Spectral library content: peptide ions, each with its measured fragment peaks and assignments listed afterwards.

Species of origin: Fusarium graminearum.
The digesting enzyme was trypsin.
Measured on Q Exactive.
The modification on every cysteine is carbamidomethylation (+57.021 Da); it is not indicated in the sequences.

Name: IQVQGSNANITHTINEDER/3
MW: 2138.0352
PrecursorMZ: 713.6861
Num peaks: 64
175.120 19 y_1
183.113 8
200.140 10 QV-CO internal
208.097 10
211.107 9
214.157 6 a_2
225.124 27 b_2-NH3
228.135 16 QV internal
242.150 100 b_2
304.162 85 y_2
330.144 4 GSNA internal
339.169 7
341.219 14 b_3
419.191 7 y_3
441.172 9
507.243 5 y_8 2+
540.247 5
555.225 4
557.276 4
557.764 5 y_9 2+
594.620 5
662.276 20 y_5
668.302 9
669.997 5
670.321 9
671.323 11 y_11 2+
706.846 9 y_12 2+
718.374 9
763.866 8 y_13 2+
775.361 22 y_6
807.378 8 y_14 2+
807.892 6
826.899 6
827.384 10 y_15-NH3 2+
835.892 34 y_15 2+
836.394 44 y_15 2+ isotope
876.408 44 y_7
882.404 6
882.907 12
890.921 10 y_16-H2O 2+
891.414 36 y_16-NH3 2+
899.922 13 y_16 2+
923.451 4
932.446 6
940.948 15 y_17-NH3 2+
949.454 35 y_17 2+
995.477 4
996.455 7
1004.984 6
1005.472 7
1013.468 36 y_8
1015.489 5
1097.524 6
1114.514 60 y_9
1227.597 13 y_10
1341.642 19 y_11
1343.668 5
1367.642 5
1368.636 5
1412.706 5
1478.662 4
1594.781 5
1595.785 6
1670.807 5
Posterior probability: 99%

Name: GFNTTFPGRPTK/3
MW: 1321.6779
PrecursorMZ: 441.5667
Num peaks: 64
102.056 1
103.055 2
112.087 2 Imm-R-NH3
116.071 3 y_2-NH3 2+
120.081 100 Imm-F
129.103 12 y_1-H2O
130.087 14 y_1-NH3
143.082 5
147.113 13 y_1
157.098 1
157.109 2
157.134 2
161.092 2
171.077 4
173.129 1
175.108 2 TT-CO internal
175.120 2
177.103 61 a_2
185.092 4 TT-H2O internal
185.129 2
188.104 5 NT-CO internal
198.088 3 NT-H2O internal
203.103 2 TT internal
205.098 6 b_2
216.098 10 NT internal
221.129 9 TF-CO internal
231.113 1 TF-H2O internal
249.124 2 TF internal
259.157 2
272.125 1
274.188 2
281.124 5
282.108 4
294.183 3
299.135 7
300.120 2
311.183 5 PGR internal
328.199 16 y_6 2+
338.183 3
345.215 2 y_3
365.220 2
367.535 1
401.731 4 y_7 2+
443.251 2 y_8-H2O 2+
502.782 2 y_9 2+
516.258 16
527.293 7
550.799 2 y_10-H2O 2+
551.293 4 y_10-NH3 2+
558.340 5 y_5
587.297 12
592.345 2
637.386 2 y_6-H2O
638.362 3 y_6-NH3
655.391 54 y_6
674.368 2
692.418 2
696.344 3
706.369 6
733.366 2
734.363 5
767.376 4
802.459 14 y_7
903.508 8 y_8
Posterior probability: 99%

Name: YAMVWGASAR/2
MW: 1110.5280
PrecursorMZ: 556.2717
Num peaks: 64
84.045 2
84.082 6
86.097 22
87.056 2
104.054 29 Imm-M
110.072 9
120.081 5
127.087 2
129.103 11
130.088 2
136.076 51 Imm-Y
147.113 4
158.102 2
159.092 10 Imm-W
166.062 4
175.090 2 AM-CO internal
175.119 10 y_1
183.150 4
185.165 8
199.108 5
201.124 3
203.085 3 AM internal
203.122 19 MV-CO internal
207.113 42 a_2
211.144 2
212.119 2
215.139 2
227.103 7
231.117 5 MV internal
235.108 71 b_2
246.156 2 y_2
257.139 4
268.109 5
269.126 2
285.135 6
302.154 2 AMV internal
315.655 6 y_6-NH3 2+
316.160 3 y_3-NH3
321.128 13
324.168 2 y_6 2+
333.189 4 y_3
340.187 2
366.149 23 b_3
404.227 5 y_4
421.188 2
437.223 5 a_4
444.218 2 y_5-NH3
455.214 2
461.248 44 y_5
465.218 2 b_4
487.251 3
613.282 2
629.318 2 y_6-H2O
630.304 5 y_6-NH3
634.299 2
647.328 100 y_6
670.389 3
690.389 4
698.296 2
700.294 2
746.397 39 y_7
748.386 2
877.438 30 y_8
948.475 10 y_9
Posterior probability: 99%

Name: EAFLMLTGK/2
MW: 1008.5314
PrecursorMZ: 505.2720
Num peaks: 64
70.066 5
72.082 2
84.045 7 Imm-E-H2O
84.081 10 Imm-K-NH3
85.011 1
86.097 79 Imm-L/I
102.056 13 a_1
104.053 3 Imm-M
110.072 3
120.081 100 Imm-F
128.071 1
129.103 22 y_1-H2O
130.087 5 y_1-NH3
136.076 9
147.113 19 y_1
155.082 18
169.134 3
173.093 32 a_2
181.098 4
183.077 13 b_2-H2O
186.124 6 y_2-H2O
187.108 2 y_2-NH3
187.144 2 LT-CO internal
191.118 2 AF-CO internal
193.098 5
201.088 17 b_2
201.124 2 y_4-NH3 2+
204.135 33 y_2
209.140 2
215.139 3 LT internal
217.137 10 LM-CO internal
219.113 2 AF internal
233.165 17 FL-CO internal
237.135 3
245.132 12 LM internal
260.197 10
261.159 13 FL internal
287.173 3 y_3-H2O
302.150 4
305.182 48 y_3
330.145 10 b_3-H2O
331.699 2 y_6 2+
332.196 2 AFL internal
346.180 3 MLT internal
348.156 5 b_3
385.191 2
392.201 6 FLM internal
400.256 4 y_4-H2O
403.201 2 MLTG internal
415.235 9
418.267 32 y_4
418.999 2
443.231 12 b_4-H2O
455.551 2
473.245 2
473.745 2
531.297 3 y_5-H2O
549.308 54 y_5
551.306 2
613.240 2
662.393 30 y_6
686.294 4
809.463 11 y_7
810.456 3
Posterior probability: 99%